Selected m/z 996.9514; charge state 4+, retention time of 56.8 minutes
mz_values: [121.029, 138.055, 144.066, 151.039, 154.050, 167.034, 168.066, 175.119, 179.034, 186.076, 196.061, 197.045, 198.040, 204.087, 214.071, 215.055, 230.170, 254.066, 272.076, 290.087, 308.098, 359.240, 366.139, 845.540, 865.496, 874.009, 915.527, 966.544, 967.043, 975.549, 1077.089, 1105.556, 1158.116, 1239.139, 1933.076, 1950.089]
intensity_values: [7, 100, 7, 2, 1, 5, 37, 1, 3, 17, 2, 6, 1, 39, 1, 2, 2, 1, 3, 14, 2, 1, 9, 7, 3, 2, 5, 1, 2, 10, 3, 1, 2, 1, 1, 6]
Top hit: [TMT6plex]-GN[Glycan:HexNAc4Hex5NeuGc2]TTAIDK[TMT6plex]EIAR via the M+1 peak
P(correct): 90%
PTMs: a TMT 6/10/11-plex tag on the N-terminus, an N-glycan of composition HexNAc4Hex5NeuGc2 on N2 and a TMT 6/10/11-plex tag on K8
Intensity explained: 84%
Source protein: Cell adhesion molecule CEACAM1 (Ceacam1, P31809)
Protein's organism: Mus musculus
Order not fixed by the main ion series: G1-D7, K8-E9, I10-A11
Assigned peaks: 138.055 = HexNAc fragment; 204.087 = HexNAc; 168.066 = HexNAc-2H2O; 186.076 = HexNAc-H2O; 290.087 = NeuGc-H2O; 975.549 = Y1 2+; 366.139 = HexHexNAc; 845.540 = y5; 144.066 = HexNAc fragment; 1950.089 = Y1; 1077.089 = Y2 2+; 874.009 = Y0 2+; 308.098 = NeuGc; 230.170 = cleaved tag; 1158.116 = Y3 2+; 175.119 = y1; 1239.139 = Y4 2+; 359.240 = y3

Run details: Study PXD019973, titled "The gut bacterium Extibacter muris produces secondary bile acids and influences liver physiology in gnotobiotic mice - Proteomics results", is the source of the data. The sample analysed here came from Mus musculus. Conditions of this sample: material: liver. Proteins were proteolysed with trypsin. Spectrometer: Q Exactive HF.